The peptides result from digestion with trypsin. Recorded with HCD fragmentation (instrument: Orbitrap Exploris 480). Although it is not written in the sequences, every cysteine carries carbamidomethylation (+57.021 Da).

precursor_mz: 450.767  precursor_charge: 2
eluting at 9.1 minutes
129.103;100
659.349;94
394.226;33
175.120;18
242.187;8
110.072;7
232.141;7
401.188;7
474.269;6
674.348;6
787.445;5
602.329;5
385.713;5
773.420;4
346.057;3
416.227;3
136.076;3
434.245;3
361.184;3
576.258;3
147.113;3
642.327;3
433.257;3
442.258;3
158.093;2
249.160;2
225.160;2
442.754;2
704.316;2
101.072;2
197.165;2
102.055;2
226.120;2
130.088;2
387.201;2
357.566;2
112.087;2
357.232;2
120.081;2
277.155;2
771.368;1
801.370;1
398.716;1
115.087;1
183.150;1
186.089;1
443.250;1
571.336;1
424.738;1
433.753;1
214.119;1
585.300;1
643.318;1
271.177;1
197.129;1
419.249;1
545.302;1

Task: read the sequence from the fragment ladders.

For the precursor at m/z 450.767 in charge state 2+, the neutral mass is 899.519 Da.

y ladder, starting at 19.018 for water plus a proton, read from the C-terminus:
y1 175.120: +156.102 = R
y2 232.141: +57.021 = G
y3 361.184: +129.043 = E
y4 474.269: +113.085 = L/I
y5 602.329: +128.060 = Q
y6 659.349: +57.020 = G
y7 787.445: +128.096 = K
Gap between the last y ion and the whole peptide (MH+): 113.08 = L/I

The match is the peptide LKGQLEGR. Its calculated mass is 899.519 Da. Caveat: nothing in these steps tells L from I.

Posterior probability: 99%
Peak identities: 175.120 (y1); 232.141 (y2); 361.184 (y3); 474.269 (y4); 602.329 (y5); 659.349 (y6); 787.445 (y7); 394.226 (y7^2+); 242.187 (b2); 158.093 (y1-17); 585.300 (y5-17); 642.327 (y6-17); 385.713 (y7-17^2+); 225.160 (b2-17); 442.258 (parent-17^2+); 186.089 (internal GQ); 101.072 (immonium Q); 102.055 (immonium E); 112.087 (immonium R-17)